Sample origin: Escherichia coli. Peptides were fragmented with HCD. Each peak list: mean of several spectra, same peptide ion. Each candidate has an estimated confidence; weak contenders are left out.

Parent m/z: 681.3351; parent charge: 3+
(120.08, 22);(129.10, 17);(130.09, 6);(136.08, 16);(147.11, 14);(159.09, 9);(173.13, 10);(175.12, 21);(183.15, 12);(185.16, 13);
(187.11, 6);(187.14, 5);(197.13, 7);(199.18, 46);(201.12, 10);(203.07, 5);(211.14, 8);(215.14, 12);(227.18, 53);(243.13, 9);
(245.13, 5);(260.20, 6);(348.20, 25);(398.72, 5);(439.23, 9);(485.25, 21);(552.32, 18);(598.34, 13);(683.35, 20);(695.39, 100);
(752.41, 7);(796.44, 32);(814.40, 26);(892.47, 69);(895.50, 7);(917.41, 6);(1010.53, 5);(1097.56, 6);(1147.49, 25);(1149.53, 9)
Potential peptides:
* SLTHLMMMSDVTPIYFR 0.99
Chemical formula: C91H144N22O25S3
Monoisotopic mass: 2040.9835 Da
Bond coverage: 13 of 16
Taxon: Escherichia coli
Residues the ladder does not order: S1-L2, T3-H4, Y15-F16
Labelled peaks: 120.08 F immonium, 136.08 Y immonium, 173.13 a2, 175.12 y1, 183.15 PI-CO internal, 187.14 LT-CO internal, 197.13 LT-H2O internal, 201.12 b2, 203.07 SD internal, 211.14 PI internal, 215.14 LT internal, 245.13 LM internal, 348.20 y5++, 398.72 y6++, 439.23 b4, 485.25 y3, 552.32 b5, 598.34 y4, 683.35 b6, 695.39 y5, 796.44 y6, 814.40 b7, 895.50 y7, 1010.53 y8, 1097.56 y9, 1147.49 b10